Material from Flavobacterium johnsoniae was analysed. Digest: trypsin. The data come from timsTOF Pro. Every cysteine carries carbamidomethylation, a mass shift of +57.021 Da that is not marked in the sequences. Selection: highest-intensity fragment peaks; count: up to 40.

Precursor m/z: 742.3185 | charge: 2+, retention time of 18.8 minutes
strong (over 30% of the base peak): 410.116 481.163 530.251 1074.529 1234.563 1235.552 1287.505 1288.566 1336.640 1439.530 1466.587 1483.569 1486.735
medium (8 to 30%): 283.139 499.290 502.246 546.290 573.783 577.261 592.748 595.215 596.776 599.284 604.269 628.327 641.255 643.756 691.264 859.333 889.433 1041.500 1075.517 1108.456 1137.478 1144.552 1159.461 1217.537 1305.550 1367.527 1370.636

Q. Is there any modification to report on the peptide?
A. No.

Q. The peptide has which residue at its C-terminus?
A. The residue is cysteine (C).

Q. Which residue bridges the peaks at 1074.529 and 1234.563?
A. Difference 160.034, in line with cysteine (C) with carbamidomethylation (residue mass 160.031).

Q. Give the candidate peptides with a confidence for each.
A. VVGKDEFNNACAC, probability 0.99

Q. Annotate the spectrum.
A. 410.116: y3 | 499.290: b5 | 502.246: b9++ | 628.327: b6 | 889.433: b8 | 1074.529: b10 | 1217.537: b11-NH3 | 1234.563: b11 | 1288.566: b12-NH3 | 1367.527: y12-NH3

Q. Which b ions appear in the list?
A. b5, b6, b8, b9, b10 and b11.

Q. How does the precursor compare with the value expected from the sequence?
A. Against the calculated m/z of 742.3189, the error is -0.5 ppm.